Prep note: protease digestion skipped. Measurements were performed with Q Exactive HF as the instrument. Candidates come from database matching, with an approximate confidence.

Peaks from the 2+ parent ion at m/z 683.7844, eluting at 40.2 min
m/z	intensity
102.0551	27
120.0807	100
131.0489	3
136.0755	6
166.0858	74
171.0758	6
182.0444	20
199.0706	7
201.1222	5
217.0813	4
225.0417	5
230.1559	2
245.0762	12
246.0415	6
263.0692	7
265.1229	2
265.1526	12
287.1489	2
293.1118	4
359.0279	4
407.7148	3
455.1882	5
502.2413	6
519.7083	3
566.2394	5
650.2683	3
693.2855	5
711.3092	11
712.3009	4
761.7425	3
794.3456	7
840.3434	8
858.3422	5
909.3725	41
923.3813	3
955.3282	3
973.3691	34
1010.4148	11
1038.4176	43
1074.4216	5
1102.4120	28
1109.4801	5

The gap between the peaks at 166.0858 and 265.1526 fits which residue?
The separation is 99.0668, consistent with valine (V) at residue mass 99.0684.

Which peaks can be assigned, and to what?
y1 +F 166.0858, y2 +V 265.1526, b2 +DM[+15.9949] 263.0692, b4 +FR 566.2394, b6 +YE 858.3422, b7 +D 973.3691, b8 +E 1102.4120, b2-CH4SO 199.0706, b4-CH4SO 502.2413, b6-CH4SO 794.3456, b7-CH4SO 909.3725, b8-CH4SO 1038.4176, a8 1074.4216, int ED-CO 217.0813, int ED 245.0762, int YE 293.1118, E immonium 102.0551, F immonium 120.0807, Y immonium 136.0755

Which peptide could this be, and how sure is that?
  DM[+15.9949]FRYEDEVF, almost certain

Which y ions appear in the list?
y1 and y2.

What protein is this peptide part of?
Ras GTPase-activating protein-binding protein 2 (G3BP2, Q9UN86), residues 129 to 138.